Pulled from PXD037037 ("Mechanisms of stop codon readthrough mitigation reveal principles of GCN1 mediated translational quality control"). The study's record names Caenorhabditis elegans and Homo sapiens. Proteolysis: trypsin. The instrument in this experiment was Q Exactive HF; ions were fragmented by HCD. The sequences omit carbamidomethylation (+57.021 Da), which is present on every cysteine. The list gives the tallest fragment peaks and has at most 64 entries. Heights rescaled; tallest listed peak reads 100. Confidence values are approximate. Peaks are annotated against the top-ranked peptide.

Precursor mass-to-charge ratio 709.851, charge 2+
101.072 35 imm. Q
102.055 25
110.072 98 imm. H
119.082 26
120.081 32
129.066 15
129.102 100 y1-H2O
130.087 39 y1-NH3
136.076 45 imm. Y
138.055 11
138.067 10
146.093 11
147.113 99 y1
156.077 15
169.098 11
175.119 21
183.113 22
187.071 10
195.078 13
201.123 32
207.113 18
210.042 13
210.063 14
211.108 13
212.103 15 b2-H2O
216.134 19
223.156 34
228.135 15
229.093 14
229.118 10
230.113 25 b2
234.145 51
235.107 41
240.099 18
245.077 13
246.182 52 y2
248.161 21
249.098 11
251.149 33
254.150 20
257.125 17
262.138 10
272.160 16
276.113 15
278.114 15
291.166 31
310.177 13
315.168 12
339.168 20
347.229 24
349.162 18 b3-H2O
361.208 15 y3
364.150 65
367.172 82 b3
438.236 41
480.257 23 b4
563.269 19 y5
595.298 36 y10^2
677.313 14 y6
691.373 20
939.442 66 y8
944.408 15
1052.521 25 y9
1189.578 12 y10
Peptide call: TQHIYVNSDDVK 99%
Modifications: none | Chemical formula: C61H95N17O22 | Calculated mass: 1417.6838 Da | Matched intensity: 47% | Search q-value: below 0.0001 | Protein match: Pre-mRNA-splicing factor 8 homolog (prp-8, P34369) | Residues: 2080-2091 | Neutral mass: 1417.687 Da | Order not fixed by the main ion series: T1-Q2, Y5-V6, S8-D9